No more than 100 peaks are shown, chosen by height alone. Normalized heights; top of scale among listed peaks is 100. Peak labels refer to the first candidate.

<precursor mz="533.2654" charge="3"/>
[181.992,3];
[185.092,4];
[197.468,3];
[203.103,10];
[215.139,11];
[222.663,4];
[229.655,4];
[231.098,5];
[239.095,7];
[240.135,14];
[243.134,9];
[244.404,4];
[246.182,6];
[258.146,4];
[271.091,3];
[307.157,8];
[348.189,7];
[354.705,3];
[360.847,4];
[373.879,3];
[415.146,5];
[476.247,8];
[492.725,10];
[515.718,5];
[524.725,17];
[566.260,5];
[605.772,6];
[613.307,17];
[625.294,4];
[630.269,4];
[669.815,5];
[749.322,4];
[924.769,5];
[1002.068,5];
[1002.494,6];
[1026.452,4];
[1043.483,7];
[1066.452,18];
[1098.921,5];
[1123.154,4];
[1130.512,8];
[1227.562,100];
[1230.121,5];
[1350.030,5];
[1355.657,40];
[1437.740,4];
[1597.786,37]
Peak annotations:
| m/z | ion |
|---|---|
| 348.19 | y3 +NSK |
| 476.25 | y4 +Q |
| 613.31 | y5 +H |
| 307.16 | y5^2 |
| 1043.48 | y9 |
| 1130.51 | y10 +S |
| 1227.56 | y11 +P |
| 1355.66 | y12 +K |
| 243.13 | b2 +LE |
| 1026.45 | y9-NH3 |
| 605.77 | y11-NH3^2 |
| 669.82 | y12-NH3^2 |
| 215.14 | a2 |
| 1597.79 | prec |
| 185.09 | PS internal |
| 240.14 | EK-H2O internal |
| 258.15 | EK internal |
| 415.15 | PSDD internal |
Candidates, best first:
1. LEKPSDDSIHQNSK	99%
Modified residues: none
Molecular formula: C66H108N20O26
Mass error: +0.0 ppm
Backbone bonds with an ion: 7 of 13
Protein: mRNA-capping enzyme subunit beta (CET1, O13297)
Measured neutral mass: 1596.774 Da

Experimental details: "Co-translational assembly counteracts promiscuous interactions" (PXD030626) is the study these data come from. The sample was obtained from Saccharomyces cerevisiae. Recorded for this sample: material: affinity pull-down eluate. The proteins underwent trypsin digestion. Acquired on Orbitrap Fusion Lumos. Multiply charged fragments may be listed at their singly charged m/z, since the data were charge-deconvoluted.